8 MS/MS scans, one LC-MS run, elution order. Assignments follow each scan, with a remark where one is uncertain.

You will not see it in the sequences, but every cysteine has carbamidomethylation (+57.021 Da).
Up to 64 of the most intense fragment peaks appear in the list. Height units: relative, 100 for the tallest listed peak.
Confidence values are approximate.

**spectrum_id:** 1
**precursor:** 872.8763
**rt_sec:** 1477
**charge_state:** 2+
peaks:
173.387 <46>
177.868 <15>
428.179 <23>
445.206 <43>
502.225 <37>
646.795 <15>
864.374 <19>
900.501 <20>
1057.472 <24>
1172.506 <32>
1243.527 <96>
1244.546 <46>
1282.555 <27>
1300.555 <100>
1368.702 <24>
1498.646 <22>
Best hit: TLICSHSEEDAGPTNN (probable, 90%)
Calculated mass: 1743.7370 Da; Error: +0.6 ppm; Explained intensity: 72%; Backbone bonds with an ion: 5 of 15; Order not fixed by the main ion series: T1-E9, P13-T14
Labelled peaks: {"y4-NH3": 428.179, "y4": 445.206, "y5": 502.225, "parent-NH3^2": 864.374, "b9": 1057.472, "b10": 1172.506, "b11": 1243.527, "b12-H2O": 1282.555, "b12": 1300.555, "b14": 1498.646}

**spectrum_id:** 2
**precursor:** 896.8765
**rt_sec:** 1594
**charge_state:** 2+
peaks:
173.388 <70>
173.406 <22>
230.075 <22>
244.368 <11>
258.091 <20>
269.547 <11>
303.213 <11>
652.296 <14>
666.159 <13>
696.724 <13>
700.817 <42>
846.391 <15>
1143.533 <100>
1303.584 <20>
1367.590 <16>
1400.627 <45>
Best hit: DNYPCPEADGSSPQ[+0.9840]VR (favoured, 80%)
Labelled peaks: {"b2": 230.075, "int PC": 258.091, "y12^2": 652.296, "y13^2": 700.817, "y8": 846.391, "y11": 1143.533, "y12": 1303.584, "y13": 1400.627}

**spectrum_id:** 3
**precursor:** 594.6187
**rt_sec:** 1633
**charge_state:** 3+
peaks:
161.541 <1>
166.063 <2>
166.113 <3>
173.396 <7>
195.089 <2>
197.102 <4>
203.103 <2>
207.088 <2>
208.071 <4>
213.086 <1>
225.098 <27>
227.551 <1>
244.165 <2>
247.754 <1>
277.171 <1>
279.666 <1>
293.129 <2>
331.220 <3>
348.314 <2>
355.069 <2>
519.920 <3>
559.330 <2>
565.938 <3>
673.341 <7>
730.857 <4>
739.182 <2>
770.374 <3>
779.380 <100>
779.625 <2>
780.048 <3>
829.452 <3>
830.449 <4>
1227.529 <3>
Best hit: SHPDLTQEEADLDRR (favoured, 80%) / SHPDLTEQEADLDRR (outside chance, 10%)
These differ by one swap of neighbours.
Labelled peaks under the best match: {"y2^2": 166.113, "a2": 197.102, "b2-H2O": 207.088, "int PD": 213.086, "b2": 225.098, "y2": 331.220, "y13^3": 519.920, "y4": 559.330, "y11^2": 673.341, "y12^2": 730.857, "y13-H2O^2": 770.374}

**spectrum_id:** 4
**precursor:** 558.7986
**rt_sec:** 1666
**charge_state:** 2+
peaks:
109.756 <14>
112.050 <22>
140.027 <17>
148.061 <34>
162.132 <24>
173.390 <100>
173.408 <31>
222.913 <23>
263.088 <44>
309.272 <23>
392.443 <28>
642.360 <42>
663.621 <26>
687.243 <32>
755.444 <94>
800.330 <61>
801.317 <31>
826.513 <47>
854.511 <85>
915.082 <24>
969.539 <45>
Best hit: VTVRGEIVDE (probable, 85%)
Calculated mass: 1115.5823 Da; Error: +0.4 ppm; Explained intensity: 46%; Backbone bonds with an ion: 4 of 9; Order not fixed by the main ion series: V1-E6
Labelled peaks: {"y1": 148.061, "y2": 263.088, "b6": 642.360, "b7": 755.444, "a8": 826.513, "b8": 854.511, "b9": 969.539}

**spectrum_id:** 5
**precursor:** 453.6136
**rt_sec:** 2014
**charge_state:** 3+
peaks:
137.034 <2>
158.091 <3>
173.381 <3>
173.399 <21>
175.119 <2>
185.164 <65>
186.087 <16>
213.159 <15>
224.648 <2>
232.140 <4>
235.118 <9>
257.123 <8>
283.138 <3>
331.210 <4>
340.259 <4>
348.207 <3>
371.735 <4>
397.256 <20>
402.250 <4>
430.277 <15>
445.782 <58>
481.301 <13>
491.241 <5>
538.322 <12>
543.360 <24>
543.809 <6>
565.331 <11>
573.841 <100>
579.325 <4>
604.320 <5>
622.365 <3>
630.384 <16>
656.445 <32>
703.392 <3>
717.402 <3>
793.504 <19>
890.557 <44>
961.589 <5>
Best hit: VIANAPHLIVVGR (secure, 99%)
Calculated mass: 1357.8194 Da; Error: -0.3 ppm; Explained intensity: 88%; Backbone bonds with an ion: 12 of 12; Order not fixed by the main ion series: none
Labelled peaks: {"y1-NH3": 158.091, "y1": 175.119, "a2": 185.164, "int AN": 186.087, "b2": 213.159, "y2": 232.140, "int PH": 235.118, "int ANA": 257.123, "int NAP": 283.138, "y3": 331.210, "y7^2": 397.256, "y4": 430.277, "y8^2": 445.782, "y9^2": 481.301, "y10^2": 538.322, "y5": 543.360, "y11-NH3^2": 565.331, "y11^2": 573.841, "y12^2": 630.384, "y6": 656.445, "b7": 703.392, "y7": 793.504, "y8": 890.557, "y9": 961.589}

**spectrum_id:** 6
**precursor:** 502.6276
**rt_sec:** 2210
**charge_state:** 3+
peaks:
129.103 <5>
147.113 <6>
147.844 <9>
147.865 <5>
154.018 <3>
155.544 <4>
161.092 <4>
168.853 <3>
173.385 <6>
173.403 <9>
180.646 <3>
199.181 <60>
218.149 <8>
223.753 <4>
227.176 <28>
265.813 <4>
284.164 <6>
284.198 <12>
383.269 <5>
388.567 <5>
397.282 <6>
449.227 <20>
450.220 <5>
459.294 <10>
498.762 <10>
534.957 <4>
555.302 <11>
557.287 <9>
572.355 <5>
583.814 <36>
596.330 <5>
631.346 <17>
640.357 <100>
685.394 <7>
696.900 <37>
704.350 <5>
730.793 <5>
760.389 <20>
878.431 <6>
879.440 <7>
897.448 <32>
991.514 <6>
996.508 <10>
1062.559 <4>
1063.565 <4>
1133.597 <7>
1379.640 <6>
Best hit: ILLGLVHEGDGIAAK (secure, 99%)
Calculated mass: 1504.8613 Da; Error: -0.2 ppm; Explained intensity: 77%; Backbone bonds with an ion: 11 of 14; Order not fixed by the main ion series: G9-D10, G11-A13
Labelled peaks: {"y1-H2O": 129.103, "y1": 147.113, "a2": 199.181, "y2": 218.149, "b2": 227.176, "int LLG": 284.198, "int LGLV": 383.269, "b4": 397.282, "y9^2": 449.227, "y5": 459.294, "y10^2": 498.762, "y11^2": 555.302, "y6-NH3": 557.287, "y12^2": 583.814, "y7": 631.346, "y13^2": 640.357, "y14^2": 696.900, "y8": 760.389, "y9-H2O": 879.440, "y9": 897.448, "y10": 996.508}

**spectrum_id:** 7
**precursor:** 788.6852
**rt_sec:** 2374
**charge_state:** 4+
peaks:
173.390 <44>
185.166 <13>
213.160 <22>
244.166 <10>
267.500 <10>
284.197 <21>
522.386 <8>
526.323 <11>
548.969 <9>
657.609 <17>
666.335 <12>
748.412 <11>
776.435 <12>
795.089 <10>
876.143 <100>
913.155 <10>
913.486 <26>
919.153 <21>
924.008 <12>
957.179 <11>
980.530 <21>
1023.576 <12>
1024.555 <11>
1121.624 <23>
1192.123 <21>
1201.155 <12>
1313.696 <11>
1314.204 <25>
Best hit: IVAIEPEASPVLSGGQKGPHPIQ[+0.9840]GIGAGFVPK (outside chance, 25%) / IVAIEPEASPVLSGGQ[+0.9840]KGPHPIQGIGAGFVPK (outside chance, 25%)
The site of the modification is ambiguous.
Labelled peaks under the best match: {"a2": 185.166, "b2": 213.160, "y2": 244.166, "b3": 284.197, "b5": 526.323, "y27^3": 876.143, "y28^3": 919.153, "y30^3": 980.530, "y21^2": 1023.576, "b21-NH3^2": 1024.555, "y23^2": 1121.624, "y27^2": 1313.696, "y27^2 M+1": 1314.204}

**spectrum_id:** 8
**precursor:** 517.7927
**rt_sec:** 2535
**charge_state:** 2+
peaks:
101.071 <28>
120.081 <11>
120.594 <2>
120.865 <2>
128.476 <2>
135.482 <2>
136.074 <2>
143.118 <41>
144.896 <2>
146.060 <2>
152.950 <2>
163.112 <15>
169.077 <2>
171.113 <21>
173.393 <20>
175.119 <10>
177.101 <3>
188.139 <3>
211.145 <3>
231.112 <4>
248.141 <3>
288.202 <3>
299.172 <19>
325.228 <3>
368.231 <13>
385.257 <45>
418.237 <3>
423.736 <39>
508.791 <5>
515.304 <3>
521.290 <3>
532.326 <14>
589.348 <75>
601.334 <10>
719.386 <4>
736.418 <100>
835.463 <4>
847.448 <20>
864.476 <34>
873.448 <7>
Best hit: GLQFGFPIR (secure, 99%)
Calculated mass: 1033.5709 Da; Error: -0.1 ppm; Explained intensity: 77%; Backbone bonds with an ion: 7 of 8; Order not fixed by the main ion series: G1-L2
Labelled peaks: {"Q immonium": 101.071, "F immonium": 120.081, "a2": 143.118, "b2": 171.113, "y1": 175.119, "int PI": 211.145, "y2": 288.202, "b3": 299.172, "y3-NH3": 368.231, "y3": 385.257, "parent-H2O^2": 508.791, "y4-NH3": 515.304, "y4": 532.326, "y5": 589.348, "y6-NH3": 719.386, "y6": 736.418, "y7-NH3": 847.448, "y7": 864.476}

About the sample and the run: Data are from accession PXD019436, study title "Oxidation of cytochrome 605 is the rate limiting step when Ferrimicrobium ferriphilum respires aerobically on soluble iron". Sampled organism(s): Ferrimicrobium acidiphilum DSM 19497. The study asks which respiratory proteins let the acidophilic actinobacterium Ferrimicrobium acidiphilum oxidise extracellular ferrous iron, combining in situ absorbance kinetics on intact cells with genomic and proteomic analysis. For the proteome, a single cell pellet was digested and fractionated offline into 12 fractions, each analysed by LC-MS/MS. Protease: trypsin. Setup: Orbitrap Fusion, HCD.